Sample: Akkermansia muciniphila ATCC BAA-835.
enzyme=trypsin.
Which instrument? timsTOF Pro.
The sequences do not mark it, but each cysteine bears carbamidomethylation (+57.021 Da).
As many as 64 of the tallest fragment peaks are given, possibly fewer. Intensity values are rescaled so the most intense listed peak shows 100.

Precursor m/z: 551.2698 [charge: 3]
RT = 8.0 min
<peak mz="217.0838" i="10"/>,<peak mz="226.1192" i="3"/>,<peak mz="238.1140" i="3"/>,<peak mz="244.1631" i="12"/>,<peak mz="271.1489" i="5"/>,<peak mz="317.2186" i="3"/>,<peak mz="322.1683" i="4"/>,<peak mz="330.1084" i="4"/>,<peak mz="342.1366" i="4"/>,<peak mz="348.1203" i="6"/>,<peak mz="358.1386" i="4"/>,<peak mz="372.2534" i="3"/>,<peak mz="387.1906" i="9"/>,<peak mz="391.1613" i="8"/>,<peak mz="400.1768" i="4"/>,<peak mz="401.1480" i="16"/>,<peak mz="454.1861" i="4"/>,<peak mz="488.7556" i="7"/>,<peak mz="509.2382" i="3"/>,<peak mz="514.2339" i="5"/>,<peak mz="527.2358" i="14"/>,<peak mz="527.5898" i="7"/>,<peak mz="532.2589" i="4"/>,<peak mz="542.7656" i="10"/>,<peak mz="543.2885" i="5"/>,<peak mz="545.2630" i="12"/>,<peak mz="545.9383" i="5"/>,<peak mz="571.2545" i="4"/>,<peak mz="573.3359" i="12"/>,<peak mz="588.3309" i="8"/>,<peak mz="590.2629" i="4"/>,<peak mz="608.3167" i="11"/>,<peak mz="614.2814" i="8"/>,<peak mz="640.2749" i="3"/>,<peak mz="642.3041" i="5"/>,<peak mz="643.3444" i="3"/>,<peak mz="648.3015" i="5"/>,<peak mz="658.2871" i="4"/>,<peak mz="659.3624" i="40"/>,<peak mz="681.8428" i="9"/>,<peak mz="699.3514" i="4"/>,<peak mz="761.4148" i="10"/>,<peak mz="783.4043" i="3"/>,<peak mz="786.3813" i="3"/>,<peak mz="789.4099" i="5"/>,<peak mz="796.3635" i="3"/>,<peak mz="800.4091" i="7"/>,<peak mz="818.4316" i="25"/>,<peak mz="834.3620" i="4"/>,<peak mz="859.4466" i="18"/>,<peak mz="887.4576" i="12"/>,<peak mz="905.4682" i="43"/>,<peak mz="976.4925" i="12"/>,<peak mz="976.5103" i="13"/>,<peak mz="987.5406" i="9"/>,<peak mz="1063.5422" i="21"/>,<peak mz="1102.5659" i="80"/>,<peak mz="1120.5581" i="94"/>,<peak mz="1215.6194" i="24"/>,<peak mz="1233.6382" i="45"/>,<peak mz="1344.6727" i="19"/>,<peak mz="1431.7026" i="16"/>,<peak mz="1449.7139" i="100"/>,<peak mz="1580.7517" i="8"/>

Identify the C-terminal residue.
K, that is, lysine.

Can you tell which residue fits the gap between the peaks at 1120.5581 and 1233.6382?
The gap comes to 113.0801. The residue that fits is leucine or isoleucine (L/I), residue mass 113.0841.

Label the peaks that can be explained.
244.1631 = y2 +PK | 372.2534 = y3 +K | 573.3359 = y5 +SN | 761.4148 = y7 +TS | 818.4316 = y8 +G | 905.4682 = y9 +S | 976.5103 = y10 +A | 488.7556 = y10(2+) | 1063.5422 = y11 +S | 1120.5581 = y12 +G | 1233.6382 = y13 +I | 681.8428 = y14(2+) +E | 1449.7139 = y15 +S | 1580.7517 = y16 +M | 527.5898 = y16(3+) | 834.3620 = b9 | 643.3444 = y6-17 | 322.1683 = y6-17(2+) | 887.4576 = y9-18 | 1215.6194 = y13-18 | 608.3167 = y13-18(2+) | 1344.6727 = y14-18 | 1431.7026 = y15-18 | 401.1480 = b4-18 | 514.2339 = b5-18 | 571.2545 = b6-18 | 658.2871 = b7-18 | 545.2630 = p-18(3+) | 330.1084 = int(MSE-18) | 348.1203 = int(MSE)

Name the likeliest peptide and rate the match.
AMSEIGSASGTSSNKPK
P(correct): 99%